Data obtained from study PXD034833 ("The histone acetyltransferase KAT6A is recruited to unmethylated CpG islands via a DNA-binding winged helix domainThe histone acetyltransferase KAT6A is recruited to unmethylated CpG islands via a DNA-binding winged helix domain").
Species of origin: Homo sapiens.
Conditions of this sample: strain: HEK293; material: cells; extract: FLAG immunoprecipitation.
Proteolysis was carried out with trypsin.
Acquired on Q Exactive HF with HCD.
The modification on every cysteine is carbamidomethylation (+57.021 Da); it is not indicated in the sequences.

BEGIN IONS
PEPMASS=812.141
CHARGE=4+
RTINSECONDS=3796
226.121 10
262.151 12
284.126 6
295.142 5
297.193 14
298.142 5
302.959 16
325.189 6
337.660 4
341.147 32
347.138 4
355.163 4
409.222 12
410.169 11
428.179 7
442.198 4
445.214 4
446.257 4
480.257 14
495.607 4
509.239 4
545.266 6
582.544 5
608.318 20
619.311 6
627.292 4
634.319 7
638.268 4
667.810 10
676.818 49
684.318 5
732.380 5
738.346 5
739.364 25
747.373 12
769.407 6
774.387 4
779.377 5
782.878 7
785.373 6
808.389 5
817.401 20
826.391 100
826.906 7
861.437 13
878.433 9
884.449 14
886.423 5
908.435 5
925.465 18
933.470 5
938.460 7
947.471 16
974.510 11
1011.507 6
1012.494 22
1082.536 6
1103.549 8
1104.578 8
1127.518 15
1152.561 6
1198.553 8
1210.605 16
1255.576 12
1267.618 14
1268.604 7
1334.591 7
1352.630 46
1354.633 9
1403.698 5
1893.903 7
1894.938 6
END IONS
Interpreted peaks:
y2+ +SR	262.15
y3+ +F	409.22
y4+ +A	480.26
y5+ +Q	608.32
y6+ +M	739.36
y7+ +S	826.39
y8+ +V	925.47
y9+ +S	1012.49
y10+ +D	1127.52
y11+ +A	1198.55
y12+ +G	1255.58
y13+ +P	1352.63
y13++	676.82
b4+	325.19
b10+	884.45
b12+ +PT	1082.54
b14+ +GA	1210.61
b15+ +G	1267.62
b15++	634.32
b17++ +PE	747.37
b18++ +A	782.88
b21+ +SLE	1893.90
b21++	947.47
y7-H2O+	808.39
y8-NH3+	908.44
y13-H2O++	667.81
b19-H2O++	817.40
b21-H2O++	938.46
a4+	297.19
internal-AGP	226.12
internal-GPE	284.13
internal-PEA	298.14
internal-PGAD	341.15
internal-SMQ	347.14
internal-AGPE	355.16
internal-PGADS	428.18
Proposed peptides:
* GPGITGTKGDPTGAGPEASLEPGADSVSMQAFSR (firm, 99%)
Elemental formula: C136H217N39O51S | Calculated mass: 3244.5306 Da | Cleavages seen: 19 of 33 | Species: Homo sapiens